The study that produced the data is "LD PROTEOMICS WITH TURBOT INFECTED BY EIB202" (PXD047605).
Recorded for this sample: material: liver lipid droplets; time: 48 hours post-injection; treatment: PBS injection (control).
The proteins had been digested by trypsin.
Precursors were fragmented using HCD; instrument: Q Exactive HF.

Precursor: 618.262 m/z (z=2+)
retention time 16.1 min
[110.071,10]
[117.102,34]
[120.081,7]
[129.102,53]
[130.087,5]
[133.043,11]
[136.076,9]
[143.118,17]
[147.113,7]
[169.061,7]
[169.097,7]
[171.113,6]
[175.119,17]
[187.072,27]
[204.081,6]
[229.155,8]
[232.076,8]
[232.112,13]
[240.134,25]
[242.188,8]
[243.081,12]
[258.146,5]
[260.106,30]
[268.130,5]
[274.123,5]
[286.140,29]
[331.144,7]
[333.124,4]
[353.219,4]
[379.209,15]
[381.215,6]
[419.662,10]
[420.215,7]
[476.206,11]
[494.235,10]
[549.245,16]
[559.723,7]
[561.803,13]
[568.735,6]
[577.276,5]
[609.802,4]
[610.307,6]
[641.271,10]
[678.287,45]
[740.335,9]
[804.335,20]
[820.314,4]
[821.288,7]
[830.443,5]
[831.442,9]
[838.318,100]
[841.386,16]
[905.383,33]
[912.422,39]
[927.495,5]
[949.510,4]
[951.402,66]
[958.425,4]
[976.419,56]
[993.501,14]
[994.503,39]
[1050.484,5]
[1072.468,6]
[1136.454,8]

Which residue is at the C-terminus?
Arginine, R.

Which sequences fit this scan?
1. VC[Carbamidomethyl]ATYM[Oxidation]DGFR [99%]

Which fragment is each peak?
120.081	F immonium
133.043	C(cam) immonium
136.076	Y immonium
175.119	y1
232.112	a2
260.106	b2
331.144	b3
333.124	C[Carbamidomethyl]AT internal
379.209	y3
494.235	y4
559.723	y9-18^2
568.735	y9^2
577.276	y5-64
641.271	y5
740.335	y6-64
804.335	y6
841.386	y7-64
905.383	y7
912.422	y8-64
976.419	y8
1136.454	y9